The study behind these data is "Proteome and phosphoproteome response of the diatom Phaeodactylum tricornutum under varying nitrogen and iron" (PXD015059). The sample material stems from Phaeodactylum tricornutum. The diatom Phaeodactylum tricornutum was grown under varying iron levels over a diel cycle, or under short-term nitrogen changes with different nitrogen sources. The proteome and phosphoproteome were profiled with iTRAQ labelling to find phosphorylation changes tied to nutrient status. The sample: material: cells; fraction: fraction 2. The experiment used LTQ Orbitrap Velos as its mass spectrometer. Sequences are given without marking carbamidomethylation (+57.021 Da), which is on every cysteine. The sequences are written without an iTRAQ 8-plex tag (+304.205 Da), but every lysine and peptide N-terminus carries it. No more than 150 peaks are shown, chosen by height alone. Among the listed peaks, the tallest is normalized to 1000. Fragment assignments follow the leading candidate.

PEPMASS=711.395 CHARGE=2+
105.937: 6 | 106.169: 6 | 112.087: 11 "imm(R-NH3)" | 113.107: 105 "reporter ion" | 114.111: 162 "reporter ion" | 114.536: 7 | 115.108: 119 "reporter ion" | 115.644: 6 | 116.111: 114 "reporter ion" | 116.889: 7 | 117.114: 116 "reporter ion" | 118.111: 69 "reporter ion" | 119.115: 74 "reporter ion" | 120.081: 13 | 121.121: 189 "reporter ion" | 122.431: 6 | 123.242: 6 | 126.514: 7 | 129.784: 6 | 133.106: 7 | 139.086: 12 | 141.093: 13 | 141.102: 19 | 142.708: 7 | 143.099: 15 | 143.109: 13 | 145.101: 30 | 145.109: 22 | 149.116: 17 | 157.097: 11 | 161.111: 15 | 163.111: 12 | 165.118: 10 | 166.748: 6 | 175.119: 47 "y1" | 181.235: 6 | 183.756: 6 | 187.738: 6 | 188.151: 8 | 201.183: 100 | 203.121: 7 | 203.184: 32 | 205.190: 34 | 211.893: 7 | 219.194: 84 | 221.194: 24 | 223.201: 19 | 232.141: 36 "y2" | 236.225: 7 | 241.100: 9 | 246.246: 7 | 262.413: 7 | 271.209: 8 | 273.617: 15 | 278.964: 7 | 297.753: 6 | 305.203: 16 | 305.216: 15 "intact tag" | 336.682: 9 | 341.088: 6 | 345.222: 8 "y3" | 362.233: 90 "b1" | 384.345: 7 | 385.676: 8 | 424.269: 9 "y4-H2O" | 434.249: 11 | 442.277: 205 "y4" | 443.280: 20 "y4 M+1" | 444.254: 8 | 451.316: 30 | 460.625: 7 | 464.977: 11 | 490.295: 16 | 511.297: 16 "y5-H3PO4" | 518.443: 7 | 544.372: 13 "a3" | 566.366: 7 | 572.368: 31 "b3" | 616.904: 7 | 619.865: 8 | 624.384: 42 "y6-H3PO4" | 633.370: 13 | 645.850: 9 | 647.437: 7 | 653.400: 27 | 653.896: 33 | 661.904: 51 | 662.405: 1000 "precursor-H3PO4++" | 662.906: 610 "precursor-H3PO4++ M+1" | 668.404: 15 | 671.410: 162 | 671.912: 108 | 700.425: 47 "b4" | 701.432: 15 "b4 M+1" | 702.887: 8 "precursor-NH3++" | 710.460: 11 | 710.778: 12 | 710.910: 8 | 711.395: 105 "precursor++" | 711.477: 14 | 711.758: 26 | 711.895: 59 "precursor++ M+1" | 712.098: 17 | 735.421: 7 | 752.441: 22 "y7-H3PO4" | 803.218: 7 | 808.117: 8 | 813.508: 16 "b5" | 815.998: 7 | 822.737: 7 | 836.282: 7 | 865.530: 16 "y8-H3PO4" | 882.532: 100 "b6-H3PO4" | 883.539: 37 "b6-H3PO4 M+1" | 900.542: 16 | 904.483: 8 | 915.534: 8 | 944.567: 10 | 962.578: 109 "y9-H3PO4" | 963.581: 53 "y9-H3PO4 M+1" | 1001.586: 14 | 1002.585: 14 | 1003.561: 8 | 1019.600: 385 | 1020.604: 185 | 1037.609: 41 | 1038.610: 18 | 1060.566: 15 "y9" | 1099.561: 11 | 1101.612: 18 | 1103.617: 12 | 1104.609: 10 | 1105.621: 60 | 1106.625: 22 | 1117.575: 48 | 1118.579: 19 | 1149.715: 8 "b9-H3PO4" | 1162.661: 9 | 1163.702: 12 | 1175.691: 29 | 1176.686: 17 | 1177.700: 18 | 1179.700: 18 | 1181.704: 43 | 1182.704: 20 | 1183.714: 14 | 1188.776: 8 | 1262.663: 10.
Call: GPLQLS[Phospho]PLGR
Est. probability: 99%
Competing matches: nothing close
Mods: phosphorylation on S6
Molecular formula: C53[13C]7H105N17[15N]O19P
Calculated monoisotopic mass: 1420.7746 Da
Precursor neutral mass: 1420.775 Da